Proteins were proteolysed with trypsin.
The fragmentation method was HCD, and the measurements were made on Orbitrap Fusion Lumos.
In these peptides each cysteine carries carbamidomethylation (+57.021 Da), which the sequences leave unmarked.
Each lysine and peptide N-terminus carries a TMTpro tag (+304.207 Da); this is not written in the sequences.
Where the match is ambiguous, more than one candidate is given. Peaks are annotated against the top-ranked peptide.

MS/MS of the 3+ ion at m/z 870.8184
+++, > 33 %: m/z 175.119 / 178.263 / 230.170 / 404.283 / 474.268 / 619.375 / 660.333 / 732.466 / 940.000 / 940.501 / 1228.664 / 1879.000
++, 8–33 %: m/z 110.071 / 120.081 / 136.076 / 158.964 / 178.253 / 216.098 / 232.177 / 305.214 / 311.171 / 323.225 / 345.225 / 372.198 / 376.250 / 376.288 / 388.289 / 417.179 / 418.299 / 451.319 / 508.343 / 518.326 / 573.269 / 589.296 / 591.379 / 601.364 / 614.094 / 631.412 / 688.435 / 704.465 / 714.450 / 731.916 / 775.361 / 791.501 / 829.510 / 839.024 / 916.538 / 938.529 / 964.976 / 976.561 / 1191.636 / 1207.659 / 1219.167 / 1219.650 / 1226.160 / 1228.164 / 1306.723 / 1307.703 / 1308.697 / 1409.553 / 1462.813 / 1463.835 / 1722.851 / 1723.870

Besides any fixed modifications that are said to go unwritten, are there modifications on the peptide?
None to report.

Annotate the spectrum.
m/z 175.119: y1
m/z 345.225: y3
m/z 474.268: y4
m/z 589.296: y5
m/z 660.333: y6
m/z 775.361: y7
m/z 1207.659: y8
m/z 1306.723: y9
m/z 1462.813: y11
m/z 731.916: y11^2
m/z 1879.000: y15
m/z 940.000: y15^2
m/z 404.283: b1
m/z 518.326: b2
m/z 619.375: b3
m/z 732.466: b4
m/z 829.510: b5
m/z 601.364: b3-H2O
m/z 714.450: b4-H2O
m/z 376.288: a1
m/z 591.379: a3
m/z 704.465: a4
m/z 216.098: int NT
m/z 417.179: int PGFD
m/z 573.269: int PGFDGV
m/z 120.081: imm. F
m/z 305.214: cleaved tag
m/z 940.501: y15^2 13C

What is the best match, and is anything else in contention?
VNTIPGFDGVVKDADEAVR
Conf.: 0.99

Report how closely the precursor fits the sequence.
Theoretical m/z = 870.8176, thus error = +0.9 ppm.

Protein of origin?
Propionyl-CoA carboxylase alpha chain, mitochondrial (Pcca, Q91ZA3), residues 185 to 203.

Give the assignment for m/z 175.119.
m/z 175.119: y1, the last residue (R), charge 1+.

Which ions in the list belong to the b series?
b1, b2, b3, b4 and b5.